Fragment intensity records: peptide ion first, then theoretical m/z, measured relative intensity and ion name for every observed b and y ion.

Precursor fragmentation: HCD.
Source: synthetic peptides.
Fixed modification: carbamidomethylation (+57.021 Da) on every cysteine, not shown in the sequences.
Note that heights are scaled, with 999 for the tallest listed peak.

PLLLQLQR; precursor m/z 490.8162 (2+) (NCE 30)
175.119 : 80 [y1+]
211.144 : 569 [b2+]
303.178 : 60 [y2+]
324.228 : 240 [b3+]
416.262 : 90 [y3+]
437.312 : 30 [b4+]
544.320 : 310 [y4+]
565.371 : 20 [b5+]
657.404 : 569 [y5+]
770.488 : 999 [y6+]
883.572 : 380 [y7+]

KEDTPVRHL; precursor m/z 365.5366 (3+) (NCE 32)
132.102 : 170 [y1+]
258.145 : 40 [b2+]
269.161 : 220 [y2+]
311.195 : 450 [y5++]
361.719 : 110 [y6++]
373.172 : 60 [b3+]
413.725 : 30 [b7++]
419.233 : 20 [y7++]
425.262 : 420 [y3+]
474.219 : 70 [b4+]
482.254 : 30 [b8++]
483.754 : 40 [y8++]
524.330 : 430 [y4+]
621.383 : 999 [y5+]
670.341 : 40 [b6+]
722.431 : 130 [y6+]
826.442 : 30 [b7+]
837.458 : 70 [y7+]

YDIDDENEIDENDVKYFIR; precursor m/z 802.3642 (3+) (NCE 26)
175.119 : 60 [y1+]
279.098 : 609 [b2+]
288.203 : 20 [y2+]
392.182 : 90 [b3+]
413.253 : 20 [y6++]
435.271 : 70 [y3+]
507.209 : 100 [b4+]
527.788 : 30 [y8++]
592.309 : 80 [y9++]
598.335 : 140 [y4+]
622.235 : 40 [b5+]
649.822 : 170 [y10++]
706.364 : 240 [y11++]
726.430 : 70 [y5+]
751.278 : 20 [b6+]
770.886 : 140 [y12++]
825.498 : 60 [y6+]
827.907 : 350 [y13++]
892.429 : 240 [y14++]
940.525 : 20 [y7+]
949.942 : 440 [y15++]
994.364 : 20 [b8+]
1007.455 : 999 [y16++]
1054.568 : 40 [y8+]
1063.997 : 549 [y17++]
1121.511 : 250 [y18++]
1183.611 : 50 [y9+]
1298.638 : 110 [y10+]
1411.722 : 40 [y11+]

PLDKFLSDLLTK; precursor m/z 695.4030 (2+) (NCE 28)
147.113 : 320 [y1+]
211.144 : 370 [b2+]
248.160 : 739 [y2+]
326.171 : 599 [b3+]
361.245 : 180 [y3+]
454.266 : 559 [b4+]
474.329 : 440 [y4+]
515.284 : 110 [b9++]
532.821 : 140 [y9++]
571.826 : 90 [b10++]
589.356 : 130 [y5+]
590.335 : 549 [y10++]
601.334 : 390 [b5+]
622.350 : 100 [b11++]
646.877 : 430 [y11++]
676.388 : 509 [y6+]
714.419 : 360 [b6+]
789.472 : 669 [y7+]
916.477 : 330 [b8+]
936.540 : 999 [y8+]
1029.562 : 230 [b9+]
1064.635 : 310 [y9+]
1142.646 : 390 [b10+]
1179.662 : 659 [y10+]
1243.693 : 180 [b11+]
1292.746 : 80 [y11+]